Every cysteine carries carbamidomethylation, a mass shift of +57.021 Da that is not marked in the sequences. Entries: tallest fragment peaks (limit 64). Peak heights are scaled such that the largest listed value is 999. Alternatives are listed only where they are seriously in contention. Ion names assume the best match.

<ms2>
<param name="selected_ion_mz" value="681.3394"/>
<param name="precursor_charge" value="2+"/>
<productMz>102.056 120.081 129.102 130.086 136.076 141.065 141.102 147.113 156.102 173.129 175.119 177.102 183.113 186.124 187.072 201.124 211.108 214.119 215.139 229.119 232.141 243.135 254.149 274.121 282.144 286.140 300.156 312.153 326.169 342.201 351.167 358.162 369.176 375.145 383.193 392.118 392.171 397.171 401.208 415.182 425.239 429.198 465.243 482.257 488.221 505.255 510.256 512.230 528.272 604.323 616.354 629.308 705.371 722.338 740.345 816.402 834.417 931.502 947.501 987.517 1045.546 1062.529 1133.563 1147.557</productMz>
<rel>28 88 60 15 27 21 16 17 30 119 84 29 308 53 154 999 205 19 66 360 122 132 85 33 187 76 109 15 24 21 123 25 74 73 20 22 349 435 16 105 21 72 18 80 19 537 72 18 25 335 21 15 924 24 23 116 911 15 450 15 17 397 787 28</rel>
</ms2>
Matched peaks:
102.056 a1
175.119 y1
187.072 internal AD
201.124 a2
211.108 b2-H2O
215.139 internal LE-CO
229.119 b2
232.141 y2
243.135 internal LE
274.121 internal IC
282.144 b3-H2O
286.140 internal VAD
300.156 b3
358.162 internal DLE
375.145 y3-NH3
392.171 y3
397.171 b4-H2O
415.182 b4
429.198 internal ADLE
465.243 y8-H2O++
505.255 y4
510.256 b5-H2O
528.272 b5
604.323 y5
705.371 y6
740.345 b7-H2O
816.402 y7-H2O
834.417 y7
947.501 y8
1062.529 y9
1133.563 y10
Candidate: EVADLETVICGR [99%]
PTMs: only the fixed ones
Elemental formula: C56H96N16O21S
Precursor mass error: -1.0 ppm
Explained intensity: 85%
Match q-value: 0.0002
Measured neutral mass: 1360.664 Da
Order not fixed by the main ion series: E1-V2

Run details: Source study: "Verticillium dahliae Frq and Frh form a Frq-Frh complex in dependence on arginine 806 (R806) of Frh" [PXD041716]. The biological source of the sample is Verticillium dahliae JR2. Recorded for this sample: strain: JR2; material: mycelium; medium: simulated xylem medium; time: 2 days; extract: GFP pull-down eluate. Enzymatic digestion was performed using trypsin. Instrument | Q Exactive HF. Charge deconvolution was applied to those fragments whose charge was readable.